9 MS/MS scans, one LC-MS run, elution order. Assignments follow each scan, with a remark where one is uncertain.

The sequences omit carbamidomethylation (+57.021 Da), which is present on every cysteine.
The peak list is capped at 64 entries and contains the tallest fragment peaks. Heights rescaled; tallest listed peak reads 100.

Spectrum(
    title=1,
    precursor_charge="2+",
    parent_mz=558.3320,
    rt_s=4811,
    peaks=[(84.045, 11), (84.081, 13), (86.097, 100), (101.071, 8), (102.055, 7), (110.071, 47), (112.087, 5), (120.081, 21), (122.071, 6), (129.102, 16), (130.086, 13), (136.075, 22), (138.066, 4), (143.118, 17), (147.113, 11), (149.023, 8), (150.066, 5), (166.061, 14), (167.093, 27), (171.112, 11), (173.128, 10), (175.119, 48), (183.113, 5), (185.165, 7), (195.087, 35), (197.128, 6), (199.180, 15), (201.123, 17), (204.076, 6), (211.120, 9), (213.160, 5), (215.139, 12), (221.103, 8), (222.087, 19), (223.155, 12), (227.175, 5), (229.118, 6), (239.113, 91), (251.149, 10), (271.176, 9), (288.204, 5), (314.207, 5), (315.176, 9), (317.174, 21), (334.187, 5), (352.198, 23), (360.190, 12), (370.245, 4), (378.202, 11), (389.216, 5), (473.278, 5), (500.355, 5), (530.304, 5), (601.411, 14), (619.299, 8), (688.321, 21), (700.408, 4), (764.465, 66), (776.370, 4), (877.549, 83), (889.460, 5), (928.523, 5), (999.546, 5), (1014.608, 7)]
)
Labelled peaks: 86.097 -> imm L/I, 239.113 -> b2, 877.549 -> y7, 764.465 -> y6, 175.119 -> y1, 110.071 -> imm H, 352.198 -> b3, 136.075 -> imm Y, 223.155 -> int(HL-CO), 360.190 -> int(LYT-H2O), 215.139 -> int(TL), 378.202 -> int(LYT), 251.149 -> int(HL), 211.120 -> a2, 271.176 -> y2-NH3, 221.103 -> b2-H2O, 185.165 -> int(LV-CO), 1014.608 -> y8, 197.128 -> int(TL-H2O), 500.355 -> y4, 334.187 -> b3-H2O, 112.087 -> imm R-NH3, 314.207 -> int(TLV), 288.204 -> y2, 213.160 -> int(LV), 370.245 -> y3-NH3
Peptide call: THLYTLVLR - 99%
Modified residues: none
Intensity explained: 60%
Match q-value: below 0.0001
Protein match: SmIrV1 protein (Q04702)
Measured neutral mass: 1114.649 Da

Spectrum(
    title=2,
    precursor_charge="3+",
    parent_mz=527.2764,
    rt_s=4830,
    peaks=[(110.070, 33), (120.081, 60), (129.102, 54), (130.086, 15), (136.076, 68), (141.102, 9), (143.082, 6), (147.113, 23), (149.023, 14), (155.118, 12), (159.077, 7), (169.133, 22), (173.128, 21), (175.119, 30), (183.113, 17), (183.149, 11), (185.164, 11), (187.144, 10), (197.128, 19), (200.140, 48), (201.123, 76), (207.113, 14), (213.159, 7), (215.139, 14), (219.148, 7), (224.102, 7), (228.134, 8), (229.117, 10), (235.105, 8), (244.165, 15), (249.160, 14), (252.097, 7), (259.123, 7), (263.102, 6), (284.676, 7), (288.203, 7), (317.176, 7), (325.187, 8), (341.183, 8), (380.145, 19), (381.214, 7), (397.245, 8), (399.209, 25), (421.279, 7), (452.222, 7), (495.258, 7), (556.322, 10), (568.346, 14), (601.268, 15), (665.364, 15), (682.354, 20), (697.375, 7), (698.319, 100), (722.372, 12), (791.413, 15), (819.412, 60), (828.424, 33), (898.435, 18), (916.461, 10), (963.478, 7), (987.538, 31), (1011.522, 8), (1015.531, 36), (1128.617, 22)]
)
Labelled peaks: 110.070 -> imm H, 175.119 -> y1, 697.375 -> y6, 159.077 -> a2
Peptide call: DANEQLVLAHVTNR - 60%; alternatively NGPVTVITVPSDHSR via the M+1 peak - 20%
Measured neutral mass: 1578.807 Da

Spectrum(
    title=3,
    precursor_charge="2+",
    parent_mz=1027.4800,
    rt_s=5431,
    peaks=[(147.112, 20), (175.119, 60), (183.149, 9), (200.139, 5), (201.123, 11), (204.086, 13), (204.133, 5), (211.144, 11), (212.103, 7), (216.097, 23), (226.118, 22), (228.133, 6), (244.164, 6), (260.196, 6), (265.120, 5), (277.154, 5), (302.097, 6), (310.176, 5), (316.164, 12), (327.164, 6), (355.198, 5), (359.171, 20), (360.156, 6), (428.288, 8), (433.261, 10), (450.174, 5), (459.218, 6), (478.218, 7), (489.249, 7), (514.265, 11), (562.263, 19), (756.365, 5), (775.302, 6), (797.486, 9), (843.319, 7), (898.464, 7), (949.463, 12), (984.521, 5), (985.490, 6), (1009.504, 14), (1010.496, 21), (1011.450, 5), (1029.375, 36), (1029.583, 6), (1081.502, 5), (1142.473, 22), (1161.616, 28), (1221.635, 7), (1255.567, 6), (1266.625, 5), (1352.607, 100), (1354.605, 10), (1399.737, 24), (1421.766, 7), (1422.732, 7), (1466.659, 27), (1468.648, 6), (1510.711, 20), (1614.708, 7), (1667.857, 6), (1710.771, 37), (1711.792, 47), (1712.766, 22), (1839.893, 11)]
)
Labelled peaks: 1352.607 -> y11, 175.119 -> y1, 1710.771 -> y14, 1029.375 -> y8, 1466.659 -> y12, 216.097 -> b2, 1142.473 -> y9, 359.171 -> int(PFN), 843.319 -> y6, 1255.567 -> y10, 327.164 -> b3-NH3, 450.174 -> y3
Peptide call: TNKPFNPLLGETYECDR - 90%
Modified residues: only the fixed ones
Intensity explained: 39%
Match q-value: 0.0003
Measured neutral mass: 2052.945 Da

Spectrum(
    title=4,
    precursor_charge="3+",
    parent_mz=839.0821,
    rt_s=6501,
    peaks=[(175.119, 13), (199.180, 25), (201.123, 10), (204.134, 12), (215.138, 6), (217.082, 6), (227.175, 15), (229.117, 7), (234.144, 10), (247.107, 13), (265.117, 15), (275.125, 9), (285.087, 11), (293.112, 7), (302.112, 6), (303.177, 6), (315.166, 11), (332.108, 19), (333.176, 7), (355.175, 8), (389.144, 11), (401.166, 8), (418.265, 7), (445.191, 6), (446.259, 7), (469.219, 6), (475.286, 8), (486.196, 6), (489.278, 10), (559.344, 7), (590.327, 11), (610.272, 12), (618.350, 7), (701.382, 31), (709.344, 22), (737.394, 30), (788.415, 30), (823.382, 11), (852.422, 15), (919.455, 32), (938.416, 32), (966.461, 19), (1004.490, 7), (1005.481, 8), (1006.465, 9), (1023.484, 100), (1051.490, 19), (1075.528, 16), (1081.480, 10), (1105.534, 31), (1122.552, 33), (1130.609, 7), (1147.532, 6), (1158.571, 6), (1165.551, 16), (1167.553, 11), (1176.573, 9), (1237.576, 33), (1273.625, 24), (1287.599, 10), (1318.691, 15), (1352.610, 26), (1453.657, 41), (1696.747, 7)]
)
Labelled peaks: 709.344 -> b6, 610.272 -> b5, 823.382 -> b7, 1167.553 -> y10, 234.144 -> y2, 201.123 -> y4-NH3^2, 275.125 -> b2, 355.175 -> b6^2, 418.265 -> y4, 618.350 -> y6, 1147.532 -> b10-NH3, 469.219 -> b8^2
Peptide call: HHATYVNNLNIAEEQYAEAISK - 90%
Modified residues: none
Intensity explained: 12%
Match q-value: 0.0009
Protein match: Superoxide dismutase (G4VSQ5)
Measured neutral mass: 2514.224 Da
Apparently also in the isolation window: WDTEDKVSHVSTGGGASLELLEGK/3 at m/z 839.08, with 204.134 -> y2, 302.112 -> b2, 333.176 -> y3, 446.259 -> y4, 559.344 -> y5, 1130.609 -> y12, 1318.691 -> y14

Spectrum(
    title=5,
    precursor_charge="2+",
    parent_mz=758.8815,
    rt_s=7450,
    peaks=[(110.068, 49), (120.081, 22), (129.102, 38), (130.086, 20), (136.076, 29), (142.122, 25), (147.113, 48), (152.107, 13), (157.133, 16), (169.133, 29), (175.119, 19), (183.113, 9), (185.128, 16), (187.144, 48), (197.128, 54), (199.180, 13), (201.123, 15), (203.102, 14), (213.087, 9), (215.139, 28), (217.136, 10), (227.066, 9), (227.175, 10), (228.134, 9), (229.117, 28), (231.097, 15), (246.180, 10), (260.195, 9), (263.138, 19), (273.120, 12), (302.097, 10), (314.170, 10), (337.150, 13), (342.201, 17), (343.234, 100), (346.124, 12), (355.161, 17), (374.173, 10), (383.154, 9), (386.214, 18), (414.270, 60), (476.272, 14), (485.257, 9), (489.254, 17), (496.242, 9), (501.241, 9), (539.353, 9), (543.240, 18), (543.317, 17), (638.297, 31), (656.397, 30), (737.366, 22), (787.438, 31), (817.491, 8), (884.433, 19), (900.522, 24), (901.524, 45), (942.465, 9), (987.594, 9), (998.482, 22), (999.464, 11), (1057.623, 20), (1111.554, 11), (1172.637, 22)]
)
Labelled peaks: 638.297 -> y5-CH4SO, 229.117 -> b2, 120.081 -> imm F, 737.366 -> y6-CH4SO, 998.482 -> y8-CH4SO, 175.119 -> y1, 884.433 -> y7-CH4SO, 386.214 -> y3-CH4SO, 342.201 -> b3, 201.123 -> a2, 501.241 -> y4-CH4SO
Peptide call: LDLLNFVHDQM[Oxidation]R - 90%
Modified residues: oxidation on M11
Intensity explained: 17%
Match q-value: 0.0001
Measured neutral mass: 1515.748 Da
Apparently also in the isolation window: LTEDGVLMLEAPVK/2 at m/z 757.91, with 147.113 -> y1, 215.139 -> b2, 246.180 -> y2, 343.234 -> y3, 414.270 -> y4, 543.317 -> y5, 656.397 -> y6, 787.438 -> y7, 900.522 -> y8

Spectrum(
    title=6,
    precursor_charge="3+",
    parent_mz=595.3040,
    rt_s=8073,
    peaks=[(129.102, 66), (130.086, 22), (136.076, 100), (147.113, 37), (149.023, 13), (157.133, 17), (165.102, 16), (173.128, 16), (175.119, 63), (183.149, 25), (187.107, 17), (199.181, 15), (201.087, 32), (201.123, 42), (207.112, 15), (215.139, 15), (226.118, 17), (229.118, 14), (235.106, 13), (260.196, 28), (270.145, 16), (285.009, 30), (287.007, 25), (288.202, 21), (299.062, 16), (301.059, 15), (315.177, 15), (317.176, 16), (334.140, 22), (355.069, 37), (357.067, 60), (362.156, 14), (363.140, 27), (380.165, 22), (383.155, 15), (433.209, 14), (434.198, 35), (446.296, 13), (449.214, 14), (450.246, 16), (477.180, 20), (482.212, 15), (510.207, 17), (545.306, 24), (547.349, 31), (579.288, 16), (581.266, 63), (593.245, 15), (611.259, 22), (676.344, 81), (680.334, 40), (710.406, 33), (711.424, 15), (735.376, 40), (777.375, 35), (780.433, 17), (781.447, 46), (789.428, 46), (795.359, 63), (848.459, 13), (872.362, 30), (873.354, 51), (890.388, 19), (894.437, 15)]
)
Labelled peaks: 175.119 -> y1, 581.266 -> y5, 795.359 -> y7, 201.123 -> b2, 680.334 -> y6, 777.375 -> b7, 434.198 -> y4, 173.128 -> a2, 894.437 -> y8
Peptide call: ISGDKFELVDVFSGDR - 90%
Modified residues: none
Intensity explained: 21%
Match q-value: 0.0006
Protein match: Alpha-galactosidase (NAGAL, G4VLE3)
Measured neutral mass: 1782.890 Da
Apparently also in the isolation window: QNHFTFDIAYTSVLK/3 at m/z 595.31, with 147.113 -> y1, 260.196 -> y2, 380.165 -> b3, 446.296 -> y4, 710.406 -> y6, 781.447 -> y7

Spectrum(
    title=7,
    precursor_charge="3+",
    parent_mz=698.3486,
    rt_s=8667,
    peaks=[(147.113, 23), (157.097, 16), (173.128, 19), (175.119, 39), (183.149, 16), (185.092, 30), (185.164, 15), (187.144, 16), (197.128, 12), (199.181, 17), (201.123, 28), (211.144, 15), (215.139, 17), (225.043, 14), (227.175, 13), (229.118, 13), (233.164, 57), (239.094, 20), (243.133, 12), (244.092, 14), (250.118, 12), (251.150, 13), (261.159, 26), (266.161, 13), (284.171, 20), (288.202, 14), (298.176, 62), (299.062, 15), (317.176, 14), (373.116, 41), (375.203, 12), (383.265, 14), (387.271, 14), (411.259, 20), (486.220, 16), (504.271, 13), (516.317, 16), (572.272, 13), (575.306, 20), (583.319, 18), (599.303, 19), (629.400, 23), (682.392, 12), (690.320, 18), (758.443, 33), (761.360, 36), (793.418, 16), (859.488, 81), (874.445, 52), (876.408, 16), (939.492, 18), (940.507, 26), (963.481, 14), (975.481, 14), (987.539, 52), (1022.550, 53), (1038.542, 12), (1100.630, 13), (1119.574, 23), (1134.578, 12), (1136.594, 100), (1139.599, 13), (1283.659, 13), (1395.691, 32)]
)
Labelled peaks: 373.116 -> b3-H2O, 147.113 -> y1, 284.171 -> y2, 583.319 -> y5, 939.492 -> y8, 793.418 -> y7-NH3, 244.092 -> b2, 266.161 -> y2-H2O, 1139.599 -> y10, 1038.542 -> y9, 682.392 -> y6
Peptide call: ENM[Oxidation]FVFGLTVEQVDALHK - 90%
Modified residues: oxidation on M3
Intensity explained: 13%
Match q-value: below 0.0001
Protein match: Alpha-1,4 glucan phosphorylase (A0A3Q0KNL7)
Measured neutral mass: 2092.024 Da
Apparently also in the isolation window: LFNYTELEVLR/2 at m/z 698.88, with 175.119 -> y1, 261.159 -> b2, 288.202 -> y2, 375.203 -> b3, 387.271 -> y3, 516.317 -> y4, 629.400 -> y5, 758.443 -> y6, 859.488 -> y7, 1022.550 -> y8, 1136.594 -> y9, 1283.659 -> y10

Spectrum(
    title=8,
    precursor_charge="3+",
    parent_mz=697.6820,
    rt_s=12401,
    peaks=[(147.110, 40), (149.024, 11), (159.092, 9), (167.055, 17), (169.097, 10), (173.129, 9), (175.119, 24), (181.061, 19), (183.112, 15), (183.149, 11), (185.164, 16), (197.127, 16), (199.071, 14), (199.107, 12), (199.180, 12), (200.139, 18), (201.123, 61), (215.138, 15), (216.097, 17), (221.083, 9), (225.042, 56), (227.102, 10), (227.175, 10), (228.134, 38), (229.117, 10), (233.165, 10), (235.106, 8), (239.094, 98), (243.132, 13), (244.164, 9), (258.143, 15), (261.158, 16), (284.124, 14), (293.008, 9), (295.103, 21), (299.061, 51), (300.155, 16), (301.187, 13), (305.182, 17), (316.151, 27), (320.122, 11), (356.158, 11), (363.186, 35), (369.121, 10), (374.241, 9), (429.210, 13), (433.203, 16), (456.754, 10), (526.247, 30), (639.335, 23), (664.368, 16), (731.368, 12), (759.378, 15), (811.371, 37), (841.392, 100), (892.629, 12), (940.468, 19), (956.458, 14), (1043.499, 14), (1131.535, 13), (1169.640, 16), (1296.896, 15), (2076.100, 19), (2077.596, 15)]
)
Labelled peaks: 841.392 -> y7, 147.110 -> y1, 811.371 -> b7, 363.186 -> y3, 526.247 -> y4, 316.151 -> int(SDL), 639.335 -> y5, 940.468 -> y8, 216.097 -> b2, 258.143 -> y2-H2O, 199.071 -> b2-NH3, 320.122 -> int(DGF), 374.241 -> int(FLL)
Peptide call: SQYDGFLLNLVSDLYSEK - 90%
Modified residues: none
Intensity explained: 29%
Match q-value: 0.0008
Protein match: Signal peptidase complex subunit 2 (A0A3Q0KDE8)
Measured neutral mass: 2090.024 Da

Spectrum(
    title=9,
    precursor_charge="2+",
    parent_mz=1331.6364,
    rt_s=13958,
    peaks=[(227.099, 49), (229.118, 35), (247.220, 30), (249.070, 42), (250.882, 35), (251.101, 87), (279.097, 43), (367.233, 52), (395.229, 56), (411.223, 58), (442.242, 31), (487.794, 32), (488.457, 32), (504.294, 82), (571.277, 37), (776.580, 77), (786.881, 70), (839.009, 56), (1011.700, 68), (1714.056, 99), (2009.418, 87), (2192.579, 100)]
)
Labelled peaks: 395.229 -> b4, 367.233 -> a4, 249.070 -> y2
Peptide call: [Gln->pyro-Glu]-QLGLPTLEELGYDTPELAVIDYDD - 60%
Measured neutral mass: 2661.258 Da

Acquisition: The sample is from Schistosoma mansoni. Recorded for this sample: material: male head; time: adult, 45 days after mouse infection; sex: male. The proteins were cleaved with trypsin.